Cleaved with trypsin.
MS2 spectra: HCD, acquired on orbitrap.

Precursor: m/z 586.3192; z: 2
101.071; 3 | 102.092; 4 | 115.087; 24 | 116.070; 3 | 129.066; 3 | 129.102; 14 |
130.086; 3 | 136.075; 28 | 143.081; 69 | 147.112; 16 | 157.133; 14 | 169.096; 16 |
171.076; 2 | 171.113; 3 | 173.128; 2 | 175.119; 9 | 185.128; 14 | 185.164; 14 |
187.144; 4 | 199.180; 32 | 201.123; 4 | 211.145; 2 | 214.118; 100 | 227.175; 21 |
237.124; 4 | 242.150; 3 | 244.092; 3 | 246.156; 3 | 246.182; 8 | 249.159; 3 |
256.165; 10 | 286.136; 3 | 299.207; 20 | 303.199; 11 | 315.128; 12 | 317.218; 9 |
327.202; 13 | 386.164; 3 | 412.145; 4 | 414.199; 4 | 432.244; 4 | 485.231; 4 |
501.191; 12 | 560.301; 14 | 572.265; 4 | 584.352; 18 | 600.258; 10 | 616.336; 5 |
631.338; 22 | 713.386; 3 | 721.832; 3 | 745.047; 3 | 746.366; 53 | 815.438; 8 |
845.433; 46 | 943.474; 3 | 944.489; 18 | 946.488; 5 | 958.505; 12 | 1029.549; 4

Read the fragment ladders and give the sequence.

Charge 2+ and m/z 586.3192 put the neutral mass of the precursor at 1170.624 Da.

y-ion ladder, read starting at the C-terminus, from H2O plus a proton (19.018):
y1 147.112: +128.094 = K
y2 246.182: +99.070 = V
y3 317.218: +71.036 = A
y4 432.244: +115.026 = D
y(n) 560.301: +128.057 = a gap that could be Q, or A + G
y(n) 631.338: +71.037 = A
y(n) 746.366: +115.028 = D
y(n) 845.433: +99.067 = V
y(n) 1029.549: +184.116 = a gap that could be A + L/I
Step from the final y ion to the whole peptide (MH+): 142.08 = tentatively A + A

Here is the b series, read from the N-terminus and starting from a proton (1.007):
b2 143.081: +142.074 = tentatively A + A
b3 214.118: +71.037 = A
b4 327.202: +113.084 = L/I

Combined: [142.074]ALVDA[128.057]DAVK. These steps give only the mass of each gap. L = Leu or Ile.

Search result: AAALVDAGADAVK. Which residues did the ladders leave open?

AA weighs 142.074, for the gap of 142.074.
GA weighs 128.059, for the gap of 128.057.
Its calculated mass is 1170.624 Da, and the precursor gives 1170.624.

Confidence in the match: 99%
Annotated peaks:
internal-AG-CO: 101.071
a2: 115.087
internal-AG: 129.066
y1-H2O: 129.102
y1-NH3: 130.086
b2: 143.081
y1: 147.112
internal-AL-CO: 157.133
internal-AV: 171.113
internal-AL: 185.128
b3: 214.118
internal-DAG: 244.092
y2: 246.182
internal-AAL: 256.165
y3-H2O: 299.207
internal-DAGA: 315.128
y3: 317.218
b4: 327.202
y4: 432.244
y6: 560.301
y7: 631.338
y8: 746.366
y9: 845.433
y11: 1029.549